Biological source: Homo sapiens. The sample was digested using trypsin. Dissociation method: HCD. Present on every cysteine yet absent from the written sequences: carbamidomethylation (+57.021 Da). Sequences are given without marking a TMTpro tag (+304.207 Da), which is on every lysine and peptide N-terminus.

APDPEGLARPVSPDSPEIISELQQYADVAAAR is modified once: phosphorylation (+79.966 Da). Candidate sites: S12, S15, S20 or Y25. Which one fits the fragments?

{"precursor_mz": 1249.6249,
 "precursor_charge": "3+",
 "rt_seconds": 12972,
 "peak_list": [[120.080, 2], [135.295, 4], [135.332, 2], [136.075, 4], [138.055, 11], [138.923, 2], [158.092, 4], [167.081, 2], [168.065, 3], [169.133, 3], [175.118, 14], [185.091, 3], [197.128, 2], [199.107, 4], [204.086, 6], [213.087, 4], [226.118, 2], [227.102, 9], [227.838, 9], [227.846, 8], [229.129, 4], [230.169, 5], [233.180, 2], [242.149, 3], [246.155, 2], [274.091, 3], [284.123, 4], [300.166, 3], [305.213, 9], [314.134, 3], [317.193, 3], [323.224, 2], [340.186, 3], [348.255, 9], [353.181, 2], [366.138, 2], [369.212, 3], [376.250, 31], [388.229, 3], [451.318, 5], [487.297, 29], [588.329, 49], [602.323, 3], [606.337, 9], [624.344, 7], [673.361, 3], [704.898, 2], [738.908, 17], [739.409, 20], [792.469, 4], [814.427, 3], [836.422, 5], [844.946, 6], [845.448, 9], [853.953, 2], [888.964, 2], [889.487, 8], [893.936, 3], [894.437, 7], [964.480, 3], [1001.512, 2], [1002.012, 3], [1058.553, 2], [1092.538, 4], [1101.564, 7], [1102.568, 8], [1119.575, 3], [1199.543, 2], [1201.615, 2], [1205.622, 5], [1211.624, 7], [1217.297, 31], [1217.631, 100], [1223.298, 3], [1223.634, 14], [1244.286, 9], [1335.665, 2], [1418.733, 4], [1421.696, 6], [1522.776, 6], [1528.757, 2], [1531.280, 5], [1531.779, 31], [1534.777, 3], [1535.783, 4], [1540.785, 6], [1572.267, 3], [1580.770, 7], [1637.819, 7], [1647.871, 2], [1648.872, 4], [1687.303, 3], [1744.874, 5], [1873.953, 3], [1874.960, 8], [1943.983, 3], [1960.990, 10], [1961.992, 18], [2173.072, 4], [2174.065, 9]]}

Checked against b14^2+ at 893.936, y18 at 1960.990 and y20 at 2173.072: S12 fits, no fit for S15. A modification at S12 accounts for y13 at 1421.696, y18 at 1960.990 and y20 at 2173.072, whereas one at S20 does not. The site that agrees with y11 at 1205.622, y13 at 1421.696 and y18 at 1960.990 is S12 and not Y25. Position of the modification: S12. Written out: APDPEGLARPVS(ph)PDSPEIISELQQYADVAAAR.

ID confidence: 0.99
Fragment assignments: 175.12 y1; 246.16 y2; 317.19 y3; 388.23 y4; 487.30 y5; 602.32 y6; 673.36 y7; 836.42 y8; 964.48 y9; 1092.54 y10; 1205.62 y11; 1421.70 y13; 1534.78 y14; 1647.87 y15; 888.96 y16^2+; 1873.95 y17; 1960.99 y18; 2173.07 y20; 376.25 b1; 588.33 b3; 814.43 b5; 606.34 b9^2+; 893.94 b14^2+; 158.09 y1-17; 229.13 y2-17; 300.17 y3-17; 1531.28 y29-98^2+; 738.91 b12-98^2+; 844.95 b14-98^2+; 1001.51 b17-98^2+; 1528.76 b25-18^2+; 348.26 a1; 242.15 int(GLA); 284.12 int(PEG); 314.13 int(SPE); 340.19 int(PEI); 624.34 int(PEGLAR); 136.08 Y immonium; 305.21 intact tag; 739.41 b12-98^2+ isotope; 845.45 b14-98^2+ isotope; 1002.01 b17-98^2+ isotope; 1535.78 y14 isotope; 1648.87 y15 isotope; 1961.99 y18 isotope